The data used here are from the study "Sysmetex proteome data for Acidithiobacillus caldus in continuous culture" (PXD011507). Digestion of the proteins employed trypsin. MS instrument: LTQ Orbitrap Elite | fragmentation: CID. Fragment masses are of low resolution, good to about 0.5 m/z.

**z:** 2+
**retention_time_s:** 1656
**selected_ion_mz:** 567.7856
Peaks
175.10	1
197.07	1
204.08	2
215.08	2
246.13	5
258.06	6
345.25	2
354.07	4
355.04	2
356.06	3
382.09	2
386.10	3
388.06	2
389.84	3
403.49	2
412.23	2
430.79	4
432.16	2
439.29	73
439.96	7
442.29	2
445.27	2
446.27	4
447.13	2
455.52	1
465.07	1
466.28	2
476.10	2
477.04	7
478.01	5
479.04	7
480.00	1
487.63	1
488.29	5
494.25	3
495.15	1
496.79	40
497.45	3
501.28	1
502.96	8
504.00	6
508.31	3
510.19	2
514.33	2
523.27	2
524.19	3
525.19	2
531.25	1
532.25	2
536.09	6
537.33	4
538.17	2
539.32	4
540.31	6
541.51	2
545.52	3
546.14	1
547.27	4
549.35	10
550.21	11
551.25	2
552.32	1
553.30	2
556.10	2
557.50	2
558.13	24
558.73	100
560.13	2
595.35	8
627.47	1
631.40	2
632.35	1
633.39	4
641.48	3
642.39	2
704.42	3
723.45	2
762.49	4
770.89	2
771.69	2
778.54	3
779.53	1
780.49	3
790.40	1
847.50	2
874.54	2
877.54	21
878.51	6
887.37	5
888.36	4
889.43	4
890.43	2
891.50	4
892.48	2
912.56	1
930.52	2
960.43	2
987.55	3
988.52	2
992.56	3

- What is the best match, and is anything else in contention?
  AADPGQSYVAR (almost certain)

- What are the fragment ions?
  558.73 prec-18^2; 439.29 y8^2; 496.79 y9^2; 877.54 y8; 595.35 y5; 258.06 b3; 878.51 y8+i; 540.31 b6; 246.13 y2; 889.43 b9; 508.31 y4; 780.49 y7; 992.56 y9; 345.25 y3; 723.45 y6; 541.51 b6+i; 890.43 b9+i